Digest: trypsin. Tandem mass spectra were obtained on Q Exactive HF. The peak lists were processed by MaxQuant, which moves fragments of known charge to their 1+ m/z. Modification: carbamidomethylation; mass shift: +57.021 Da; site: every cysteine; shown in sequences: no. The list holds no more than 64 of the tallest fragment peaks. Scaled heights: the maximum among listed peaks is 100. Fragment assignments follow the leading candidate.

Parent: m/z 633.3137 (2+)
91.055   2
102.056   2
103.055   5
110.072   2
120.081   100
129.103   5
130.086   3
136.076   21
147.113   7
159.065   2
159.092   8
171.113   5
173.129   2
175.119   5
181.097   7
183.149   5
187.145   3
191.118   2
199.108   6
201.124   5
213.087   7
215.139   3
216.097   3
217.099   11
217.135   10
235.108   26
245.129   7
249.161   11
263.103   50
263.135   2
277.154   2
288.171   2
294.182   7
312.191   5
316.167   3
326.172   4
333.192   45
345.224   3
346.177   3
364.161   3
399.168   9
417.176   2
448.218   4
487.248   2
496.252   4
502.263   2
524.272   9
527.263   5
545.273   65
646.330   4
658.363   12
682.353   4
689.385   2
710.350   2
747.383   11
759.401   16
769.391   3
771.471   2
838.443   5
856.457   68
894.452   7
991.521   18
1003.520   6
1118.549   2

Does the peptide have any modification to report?
Nope.

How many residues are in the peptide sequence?
10 residues.

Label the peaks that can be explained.
y1 +K (147.113), y2 +W (333.192), y3 +D (448.218), y4 +P (545.273), y5 +L (658.363), y6 +T (759.401), y7 +P (856.457), y8 +F (1003.520), y8++ (502.263), y9 +D (1118.549), b2 +FD (263.103), y1-H2O (129.103), y1-NH3 (130.086), y2-NH3 (316.167), y4-H2O (527.263), y7-H2O (838.443), a2 (235.108), PT-CO internal (171.113), PT-H2O internal (181.097), TL-CO internal (187.145), PT internal (199.108), PD internal (213.087), TL internal (215.139), FP-CO internal (217.135), FP internal (245.129), PTL-H2O internal (294.182), PTL internal (312.191), LPD internal (326.172), FPT internal (346.177), PDW internal (399.168), PTLPD internal (524.272), PTLPDW internal (710.350), F immonium (120.081), W immonium (159.092)

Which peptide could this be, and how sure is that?
1. FDFPTLPDWK, 99%

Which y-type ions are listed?
y1, y2, y3, y4, y5, y6, y7, y8 and y9.